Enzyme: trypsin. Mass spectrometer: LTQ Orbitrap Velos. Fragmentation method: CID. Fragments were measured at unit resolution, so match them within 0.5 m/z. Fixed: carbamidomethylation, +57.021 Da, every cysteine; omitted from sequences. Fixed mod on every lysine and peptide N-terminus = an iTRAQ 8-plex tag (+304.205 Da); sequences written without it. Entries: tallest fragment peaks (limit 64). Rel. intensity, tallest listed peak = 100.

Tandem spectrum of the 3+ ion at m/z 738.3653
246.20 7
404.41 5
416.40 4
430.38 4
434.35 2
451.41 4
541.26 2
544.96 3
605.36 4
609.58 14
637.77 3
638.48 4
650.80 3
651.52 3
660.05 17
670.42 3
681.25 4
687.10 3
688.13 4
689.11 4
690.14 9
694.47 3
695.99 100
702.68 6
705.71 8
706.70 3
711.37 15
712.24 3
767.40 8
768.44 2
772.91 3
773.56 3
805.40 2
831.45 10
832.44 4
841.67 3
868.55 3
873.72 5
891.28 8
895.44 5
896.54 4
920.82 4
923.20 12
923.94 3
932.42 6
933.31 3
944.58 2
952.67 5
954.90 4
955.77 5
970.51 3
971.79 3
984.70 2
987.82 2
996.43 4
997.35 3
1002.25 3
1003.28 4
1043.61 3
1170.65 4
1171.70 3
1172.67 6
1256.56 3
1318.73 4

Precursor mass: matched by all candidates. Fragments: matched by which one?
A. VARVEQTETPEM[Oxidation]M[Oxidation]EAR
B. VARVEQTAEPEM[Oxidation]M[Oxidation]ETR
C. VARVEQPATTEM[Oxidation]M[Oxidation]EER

Answer: A
Matched b and y ions: 12 for A, 5 for B and 6 for C.

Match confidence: near certain, 99%
Fragment matches:
246.20 y2
404.41 b1
609.58 b8²⁺
660.05 b9²⁺
772.91 b11²⁺
895.44 y7
896.54 y7 M+1
984.70 b14²⁺
996.43 y8
997.35 y8 M+1
1318.73 b9